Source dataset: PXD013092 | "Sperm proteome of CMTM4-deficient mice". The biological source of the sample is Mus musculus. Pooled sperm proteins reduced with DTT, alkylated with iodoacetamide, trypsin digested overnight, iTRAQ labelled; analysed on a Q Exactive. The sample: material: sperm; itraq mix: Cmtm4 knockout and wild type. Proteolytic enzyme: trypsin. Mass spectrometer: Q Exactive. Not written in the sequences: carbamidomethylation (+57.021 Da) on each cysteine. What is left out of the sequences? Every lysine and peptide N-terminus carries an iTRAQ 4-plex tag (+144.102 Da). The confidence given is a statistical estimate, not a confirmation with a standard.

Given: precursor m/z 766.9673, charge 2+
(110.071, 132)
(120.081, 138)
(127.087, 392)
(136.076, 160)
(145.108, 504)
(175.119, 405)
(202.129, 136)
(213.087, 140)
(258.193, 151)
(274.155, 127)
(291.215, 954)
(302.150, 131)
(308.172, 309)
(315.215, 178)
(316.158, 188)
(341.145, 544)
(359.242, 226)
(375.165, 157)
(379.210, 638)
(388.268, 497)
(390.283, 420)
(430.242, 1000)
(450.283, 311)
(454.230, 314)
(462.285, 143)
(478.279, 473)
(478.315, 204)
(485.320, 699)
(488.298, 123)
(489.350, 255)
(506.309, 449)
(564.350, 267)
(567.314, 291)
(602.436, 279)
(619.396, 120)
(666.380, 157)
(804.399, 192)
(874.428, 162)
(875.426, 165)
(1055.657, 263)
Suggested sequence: YAVPDQILVVK
Confidence: very high, 99%
Runners-up: none
PTMs: only the fixed ones
Precursor error: -1.1 ppm
Share of listed intensity explained: 47%
Protein match: Acetyl-coenzyme A synthetase 2-like, mitochondrial (Acss1, Q99NB1)
Stretches of unproven order: P4-I7
Peaks accounted for:
(110.071, 132) n/a
(120.081, 138) n/a
(127.087, 392) n/a
(136.076, 160) imm Y
(145.108, 504) cleaved tag
(175.119, 405) n/a
(202.129, 136) n/a
(213.087, 140) n/a
(258.193, 151) n/a
(274.155, 127) n/a
(291.215, 954) y1
(302.150, 131) n/a
(308.172, 309) b1
(315.215, 178) n/a
(316.158, 188) n/a
(341.145, 544) internal-PDQ
(359.242, 226) n/a
(375.165, 157) n/a
(379.210, 638) b2
(388.268, 497) n/a
(390.283, 420) y2
(430.242, 1000) n/a
(450.283, 311) a3
(454.230, 314) internal-PDQI
(462.285, 143) n/a
(478.279, 473) b3
(478.315, 204) n/a
(485.320, 699) n/a
(488.298, 123) n/a
(489.350, 255) y3
(506.309, 449) n/a
(564.350, 267) n/a
(567.314, 291) internal-PDQIL
(602.436, 279) y4
(619.396, 120) n/a
(666.380, 157) internal-PDQILV
(804.399, 192) n/a
(874.428, 162) n/a
(875.426, 165) n/a
(1055.657, 263) y8